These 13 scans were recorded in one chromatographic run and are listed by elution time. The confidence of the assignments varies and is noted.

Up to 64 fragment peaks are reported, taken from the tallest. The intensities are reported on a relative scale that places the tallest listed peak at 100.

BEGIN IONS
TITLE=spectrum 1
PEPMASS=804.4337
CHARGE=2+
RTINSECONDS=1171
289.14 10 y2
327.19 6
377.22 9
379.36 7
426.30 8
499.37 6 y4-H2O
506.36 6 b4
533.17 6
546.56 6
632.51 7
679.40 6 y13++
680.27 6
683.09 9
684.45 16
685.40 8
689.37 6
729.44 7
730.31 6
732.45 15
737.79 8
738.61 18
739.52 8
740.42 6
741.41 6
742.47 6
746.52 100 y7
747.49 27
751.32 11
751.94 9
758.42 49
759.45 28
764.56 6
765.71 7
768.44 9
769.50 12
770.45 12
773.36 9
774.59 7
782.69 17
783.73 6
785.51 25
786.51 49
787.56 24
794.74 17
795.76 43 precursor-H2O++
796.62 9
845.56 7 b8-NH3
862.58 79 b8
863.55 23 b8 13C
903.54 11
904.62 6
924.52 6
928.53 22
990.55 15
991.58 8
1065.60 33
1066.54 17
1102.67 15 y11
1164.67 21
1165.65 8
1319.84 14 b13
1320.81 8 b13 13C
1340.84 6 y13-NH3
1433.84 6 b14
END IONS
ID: HIVRGALDTAGVENR (99%)
Monoisotopic mass: 1606.8540 Da | Mass error: -0.7 ppm | Share of listed intensity explained: 34%

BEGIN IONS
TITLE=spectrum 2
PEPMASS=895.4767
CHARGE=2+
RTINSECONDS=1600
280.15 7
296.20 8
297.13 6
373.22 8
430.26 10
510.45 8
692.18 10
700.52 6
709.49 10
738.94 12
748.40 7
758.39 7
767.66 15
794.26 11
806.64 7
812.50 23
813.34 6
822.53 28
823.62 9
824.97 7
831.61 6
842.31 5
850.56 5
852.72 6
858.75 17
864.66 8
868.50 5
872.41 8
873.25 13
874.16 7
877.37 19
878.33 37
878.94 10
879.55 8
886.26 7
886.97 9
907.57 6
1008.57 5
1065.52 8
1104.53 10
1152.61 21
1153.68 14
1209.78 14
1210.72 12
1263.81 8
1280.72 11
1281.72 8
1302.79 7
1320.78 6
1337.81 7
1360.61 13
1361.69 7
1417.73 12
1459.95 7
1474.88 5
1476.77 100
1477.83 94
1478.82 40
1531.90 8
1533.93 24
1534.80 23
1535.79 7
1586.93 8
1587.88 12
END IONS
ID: unidentified

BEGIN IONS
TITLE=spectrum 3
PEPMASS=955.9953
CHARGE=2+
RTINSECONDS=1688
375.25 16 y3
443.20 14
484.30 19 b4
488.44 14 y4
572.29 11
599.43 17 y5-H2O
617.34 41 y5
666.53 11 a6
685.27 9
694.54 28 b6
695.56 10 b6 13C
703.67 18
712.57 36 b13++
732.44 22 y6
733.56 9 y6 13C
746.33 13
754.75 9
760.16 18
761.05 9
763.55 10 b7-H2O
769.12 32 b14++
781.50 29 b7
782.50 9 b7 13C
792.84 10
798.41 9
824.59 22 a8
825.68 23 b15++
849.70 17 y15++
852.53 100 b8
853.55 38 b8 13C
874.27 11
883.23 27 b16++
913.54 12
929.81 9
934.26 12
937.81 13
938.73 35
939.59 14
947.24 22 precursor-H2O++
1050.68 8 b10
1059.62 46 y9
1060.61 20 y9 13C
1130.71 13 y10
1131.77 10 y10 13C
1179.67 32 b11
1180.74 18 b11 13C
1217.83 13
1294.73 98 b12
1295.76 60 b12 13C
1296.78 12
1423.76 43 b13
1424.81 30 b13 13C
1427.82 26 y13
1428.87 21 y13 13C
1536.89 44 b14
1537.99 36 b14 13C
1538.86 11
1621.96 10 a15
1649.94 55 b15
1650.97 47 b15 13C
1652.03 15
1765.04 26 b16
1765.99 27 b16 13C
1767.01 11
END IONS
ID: VNNRPLSAPTEDELIDK (99%)
Monoisotopic mass: 1909.9745 Da | Mass error: +0.8 ppm | Share of listed intensity explained: 81%

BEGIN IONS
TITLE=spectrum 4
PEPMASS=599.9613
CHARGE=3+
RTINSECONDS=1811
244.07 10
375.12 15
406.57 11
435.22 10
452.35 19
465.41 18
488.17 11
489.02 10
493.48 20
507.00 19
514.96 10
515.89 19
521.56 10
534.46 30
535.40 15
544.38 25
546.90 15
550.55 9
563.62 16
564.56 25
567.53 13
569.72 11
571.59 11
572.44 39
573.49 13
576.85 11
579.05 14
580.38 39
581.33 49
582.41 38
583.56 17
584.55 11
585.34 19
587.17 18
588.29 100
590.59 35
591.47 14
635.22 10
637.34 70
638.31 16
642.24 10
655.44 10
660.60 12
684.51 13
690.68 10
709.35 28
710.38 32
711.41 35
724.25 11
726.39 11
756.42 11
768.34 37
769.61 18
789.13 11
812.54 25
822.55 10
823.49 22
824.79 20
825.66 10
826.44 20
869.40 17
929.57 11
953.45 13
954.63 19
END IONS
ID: unidentified

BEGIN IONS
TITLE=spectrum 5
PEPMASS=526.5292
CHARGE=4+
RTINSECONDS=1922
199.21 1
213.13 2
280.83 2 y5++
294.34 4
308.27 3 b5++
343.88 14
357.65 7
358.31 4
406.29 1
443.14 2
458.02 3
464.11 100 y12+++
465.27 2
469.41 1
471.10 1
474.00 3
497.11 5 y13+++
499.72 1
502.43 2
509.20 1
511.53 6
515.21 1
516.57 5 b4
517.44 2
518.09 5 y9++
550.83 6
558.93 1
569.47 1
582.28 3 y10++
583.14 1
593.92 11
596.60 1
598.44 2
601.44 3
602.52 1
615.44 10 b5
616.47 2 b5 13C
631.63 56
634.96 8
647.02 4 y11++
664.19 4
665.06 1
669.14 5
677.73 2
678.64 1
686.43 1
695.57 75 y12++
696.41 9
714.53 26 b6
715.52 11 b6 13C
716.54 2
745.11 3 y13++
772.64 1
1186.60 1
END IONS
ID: IFRVVVPEEEETDIKN[Deamidated]GK (75%)

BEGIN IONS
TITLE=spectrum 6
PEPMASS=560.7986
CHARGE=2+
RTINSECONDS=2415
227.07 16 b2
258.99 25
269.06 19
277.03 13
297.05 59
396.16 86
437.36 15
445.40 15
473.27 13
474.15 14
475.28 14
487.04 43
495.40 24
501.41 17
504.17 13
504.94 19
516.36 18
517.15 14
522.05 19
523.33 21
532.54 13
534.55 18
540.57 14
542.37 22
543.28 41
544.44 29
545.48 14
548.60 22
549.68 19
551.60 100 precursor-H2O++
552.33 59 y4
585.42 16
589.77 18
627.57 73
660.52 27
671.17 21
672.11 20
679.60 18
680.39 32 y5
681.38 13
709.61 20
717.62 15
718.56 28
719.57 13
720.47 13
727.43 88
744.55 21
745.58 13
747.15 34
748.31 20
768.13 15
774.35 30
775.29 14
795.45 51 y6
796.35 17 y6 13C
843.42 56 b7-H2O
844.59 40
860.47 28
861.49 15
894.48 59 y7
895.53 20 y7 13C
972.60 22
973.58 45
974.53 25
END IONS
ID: [Delta:H(2)C(2)]-LSVDQEYLK (40%)

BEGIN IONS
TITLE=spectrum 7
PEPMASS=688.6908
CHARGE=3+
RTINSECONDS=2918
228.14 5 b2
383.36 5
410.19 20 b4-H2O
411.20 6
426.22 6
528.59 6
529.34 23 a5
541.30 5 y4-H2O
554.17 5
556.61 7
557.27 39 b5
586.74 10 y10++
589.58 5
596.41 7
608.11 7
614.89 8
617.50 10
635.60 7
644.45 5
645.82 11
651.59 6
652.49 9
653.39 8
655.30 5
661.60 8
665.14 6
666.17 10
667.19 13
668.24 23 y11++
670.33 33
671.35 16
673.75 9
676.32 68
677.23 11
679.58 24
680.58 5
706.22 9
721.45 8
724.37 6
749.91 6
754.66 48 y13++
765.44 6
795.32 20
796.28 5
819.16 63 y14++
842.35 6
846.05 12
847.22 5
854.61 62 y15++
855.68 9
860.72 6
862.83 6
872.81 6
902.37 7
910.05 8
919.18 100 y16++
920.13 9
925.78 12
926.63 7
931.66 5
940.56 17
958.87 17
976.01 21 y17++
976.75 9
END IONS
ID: INEAEGDYGLSRLSE[Carbamidomethyl]LIK (65%)

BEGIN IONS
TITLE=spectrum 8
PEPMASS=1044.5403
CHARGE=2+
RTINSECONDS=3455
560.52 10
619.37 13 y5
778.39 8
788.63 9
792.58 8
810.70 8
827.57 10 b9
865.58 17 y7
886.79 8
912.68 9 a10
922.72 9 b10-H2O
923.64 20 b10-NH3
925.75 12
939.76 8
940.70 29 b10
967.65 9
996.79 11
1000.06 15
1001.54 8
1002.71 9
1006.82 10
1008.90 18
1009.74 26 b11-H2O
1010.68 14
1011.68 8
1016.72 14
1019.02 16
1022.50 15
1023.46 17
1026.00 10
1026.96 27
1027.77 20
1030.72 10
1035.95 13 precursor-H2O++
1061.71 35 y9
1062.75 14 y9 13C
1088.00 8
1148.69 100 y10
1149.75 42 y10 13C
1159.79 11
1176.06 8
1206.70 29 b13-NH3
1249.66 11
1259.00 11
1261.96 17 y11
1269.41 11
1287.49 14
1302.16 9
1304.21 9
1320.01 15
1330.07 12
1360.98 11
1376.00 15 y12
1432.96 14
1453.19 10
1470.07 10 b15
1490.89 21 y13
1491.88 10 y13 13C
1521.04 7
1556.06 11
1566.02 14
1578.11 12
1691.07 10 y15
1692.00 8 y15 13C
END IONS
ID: GVGALSLDNISPVFVDVEEK (90%)
Monoisotopic mass: 2087.0787 Da | Mass error: -6.0 ppm | Share of listed intensity explained: 48%

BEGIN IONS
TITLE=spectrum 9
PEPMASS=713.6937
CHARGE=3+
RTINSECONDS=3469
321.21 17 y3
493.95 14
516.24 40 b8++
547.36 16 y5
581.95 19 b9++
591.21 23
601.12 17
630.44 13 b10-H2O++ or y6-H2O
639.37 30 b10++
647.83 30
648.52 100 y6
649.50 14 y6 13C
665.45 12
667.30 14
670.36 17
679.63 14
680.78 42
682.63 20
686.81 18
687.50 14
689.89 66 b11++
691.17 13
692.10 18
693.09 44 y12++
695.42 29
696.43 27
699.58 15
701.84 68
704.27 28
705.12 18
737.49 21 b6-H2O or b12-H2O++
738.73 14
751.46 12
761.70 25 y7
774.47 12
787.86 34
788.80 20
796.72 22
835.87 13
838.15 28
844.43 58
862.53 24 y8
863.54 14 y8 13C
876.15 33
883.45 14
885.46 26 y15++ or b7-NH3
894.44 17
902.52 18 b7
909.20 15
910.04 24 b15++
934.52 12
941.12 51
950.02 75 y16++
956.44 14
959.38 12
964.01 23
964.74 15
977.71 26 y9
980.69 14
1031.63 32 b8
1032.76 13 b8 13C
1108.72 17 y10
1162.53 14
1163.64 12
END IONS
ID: [Delta:H(2)C(2)]-TLEDRNFEMDTLTLLSSK (80%)

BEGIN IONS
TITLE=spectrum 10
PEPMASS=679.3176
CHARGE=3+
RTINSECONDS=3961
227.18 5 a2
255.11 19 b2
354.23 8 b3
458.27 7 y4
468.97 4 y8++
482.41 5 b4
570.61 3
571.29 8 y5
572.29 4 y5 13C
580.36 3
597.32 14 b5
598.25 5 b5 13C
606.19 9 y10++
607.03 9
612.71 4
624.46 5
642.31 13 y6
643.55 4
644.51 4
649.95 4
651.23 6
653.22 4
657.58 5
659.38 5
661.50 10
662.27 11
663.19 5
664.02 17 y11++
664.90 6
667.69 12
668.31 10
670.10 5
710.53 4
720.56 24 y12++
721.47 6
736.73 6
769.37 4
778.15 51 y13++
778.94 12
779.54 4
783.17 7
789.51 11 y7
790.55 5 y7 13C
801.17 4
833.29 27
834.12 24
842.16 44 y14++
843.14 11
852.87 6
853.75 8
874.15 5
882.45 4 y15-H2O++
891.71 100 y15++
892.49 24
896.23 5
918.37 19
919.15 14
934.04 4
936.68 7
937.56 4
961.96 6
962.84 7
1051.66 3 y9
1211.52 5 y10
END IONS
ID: [Delta:H(2)C(2)]-IDVQDLDC[Carbamidomethyl]DFFALSSHK (70%)

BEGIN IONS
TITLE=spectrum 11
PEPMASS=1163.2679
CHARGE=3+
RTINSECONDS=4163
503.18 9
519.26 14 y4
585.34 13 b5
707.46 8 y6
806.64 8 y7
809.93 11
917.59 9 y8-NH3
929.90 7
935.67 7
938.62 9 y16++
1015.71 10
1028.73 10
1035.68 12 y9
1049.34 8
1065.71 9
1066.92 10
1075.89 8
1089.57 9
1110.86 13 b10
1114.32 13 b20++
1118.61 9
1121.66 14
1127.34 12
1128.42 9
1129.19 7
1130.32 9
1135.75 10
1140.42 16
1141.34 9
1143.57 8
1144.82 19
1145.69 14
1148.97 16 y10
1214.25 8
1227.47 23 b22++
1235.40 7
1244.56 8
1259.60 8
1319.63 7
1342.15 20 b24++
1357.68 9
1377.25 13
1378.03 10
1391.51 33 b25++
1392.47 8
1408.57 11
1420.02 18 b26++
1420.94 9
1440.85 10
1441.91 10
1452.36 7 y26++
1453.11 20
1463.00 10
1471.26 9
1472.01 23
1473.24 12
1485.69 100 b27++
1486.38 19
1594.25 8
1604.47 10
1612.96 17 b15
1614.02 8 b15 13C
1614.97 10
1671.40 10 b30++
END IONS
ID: [Delta:H(2)C(2)]-VRGMDIVIVTTANTDEEARELLTQVGMPFQK (30%)

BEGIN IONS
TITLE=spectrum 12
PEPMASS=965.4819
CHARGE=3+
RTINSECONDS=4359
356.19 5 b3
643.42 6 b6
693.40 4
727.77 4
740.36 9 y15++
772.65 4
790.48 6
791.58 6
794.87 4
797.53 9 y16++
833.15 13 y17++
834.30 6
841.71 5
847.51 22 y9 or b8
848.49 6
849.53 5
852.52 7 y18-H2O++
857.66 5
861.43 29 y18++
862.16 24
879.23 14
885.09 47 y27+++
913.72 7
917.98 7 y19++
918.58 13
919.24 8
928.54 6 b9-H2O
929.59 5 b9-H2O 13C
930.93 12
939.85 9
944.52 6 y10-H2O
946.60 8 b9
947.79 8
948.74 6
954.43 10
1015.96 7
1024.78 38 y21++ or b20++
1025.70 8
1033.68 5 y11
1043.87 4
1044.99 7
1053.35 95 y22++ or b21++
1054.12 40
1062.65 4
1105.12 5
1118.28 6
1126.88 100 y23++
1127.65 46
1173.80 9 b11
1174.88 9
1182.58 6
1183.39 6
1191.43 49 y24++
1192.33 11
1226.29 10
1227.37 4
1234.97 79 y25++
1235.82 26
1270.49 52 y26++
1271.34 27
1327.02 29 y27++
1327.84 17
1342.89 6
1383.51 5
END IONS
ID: LEIASEFGVNLGADTTSRAN[Deamidated]GSVGGEITK (75%)

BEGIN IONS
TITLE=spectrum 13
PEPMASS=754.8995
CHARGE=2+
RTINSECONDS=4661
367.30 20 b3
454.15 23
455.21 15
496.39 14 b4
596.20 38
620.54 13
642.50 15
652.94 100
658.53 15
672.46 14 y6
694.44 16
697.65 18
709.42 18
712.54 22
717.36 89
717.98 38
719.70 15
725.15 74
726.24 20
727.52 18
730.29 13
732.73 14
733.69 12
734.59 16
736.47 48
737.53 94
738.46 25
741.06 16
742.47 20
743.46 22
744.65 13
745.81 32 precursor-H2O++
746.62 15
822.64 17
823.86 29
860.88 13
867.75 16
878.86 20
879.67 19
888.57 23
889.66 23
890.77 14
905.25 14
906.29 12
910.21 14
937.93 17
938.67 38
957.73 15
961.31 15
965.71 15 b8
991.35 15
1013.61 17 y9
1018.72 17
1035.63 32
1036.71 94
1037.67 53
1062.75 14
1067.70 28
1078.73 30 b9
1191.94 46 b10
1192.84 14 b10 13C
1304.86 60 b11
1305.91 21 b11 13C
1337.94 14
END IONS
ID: [Delta:H(2)C(2)]-NLLEDPEQLLLEG (40%)

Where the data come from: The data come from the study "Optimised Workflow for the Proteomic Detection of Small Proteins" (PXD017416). Species of origin: Bacillus subtilis subsp. subtilis str. 168. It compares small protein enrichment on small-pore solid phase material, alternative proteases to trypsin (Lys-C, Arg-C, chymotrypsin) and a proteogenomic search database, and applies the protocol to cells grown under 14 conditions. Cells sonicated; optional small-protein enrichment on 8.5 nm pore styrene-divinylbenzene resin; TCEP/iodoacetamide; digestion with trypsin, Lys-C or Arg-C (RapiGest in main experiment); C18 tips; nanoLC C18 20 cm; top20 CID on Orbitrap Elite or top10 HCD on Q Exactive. Conditions of this sample: strain: 168 trp+; material: cells (intracellular proteins); extract: Lys-C digest; method: LTQ Orbitrap Elite, CID. The sample was digested using trypsin. Fragmentation by CID. Fragments were measured at unit resolution, so match them within 0.5 m/z.